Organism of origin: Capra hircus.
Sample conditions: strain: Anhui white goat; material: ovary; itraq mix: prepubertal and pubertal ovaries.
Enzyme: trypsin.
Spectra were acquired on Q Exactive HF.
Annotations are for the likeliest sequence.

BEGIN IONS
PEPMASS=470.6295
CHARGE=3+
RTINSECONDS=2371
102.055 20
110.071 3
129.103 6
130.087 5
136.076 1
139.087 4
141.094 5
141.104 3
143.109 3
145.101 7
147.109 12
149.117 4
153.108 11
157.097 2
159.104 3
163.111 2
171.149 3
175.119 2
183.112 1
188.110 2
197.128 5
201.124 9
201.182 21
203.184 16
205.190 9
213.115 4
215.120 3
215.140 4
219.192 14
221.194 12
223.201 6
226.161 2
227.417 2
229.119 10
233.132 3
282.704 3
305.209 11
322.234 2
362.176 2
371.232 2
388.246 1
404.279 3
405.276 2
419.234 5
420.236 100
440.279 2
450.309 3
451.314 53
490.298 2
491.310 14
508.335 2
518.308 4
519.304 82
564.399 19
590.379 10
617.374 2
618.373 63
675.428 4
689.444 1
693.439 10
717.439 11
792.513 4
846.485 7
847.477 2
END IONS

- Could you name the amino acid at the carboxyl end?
  Lysine (K).

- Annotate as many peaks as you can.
  y1 451.31
y1++ 226.16
y2 564.40
y2++ 282.70
y3 693.44
y4 792.51
b1 420.24
b2 519.30
b3 618.37
b4 717.44
b5 846.49
y3-H2O 675.43
y4-NH3++ 388.25
a2 491.31
a3 590.38
a4 689.44
int VE-CO 201.12
int VE 229.12
immonium E 102.06
whole tag 305.21

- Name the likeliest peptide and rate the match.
  [iTRAQ8plex]-DVVVELK[iTRAQ8plex] - firm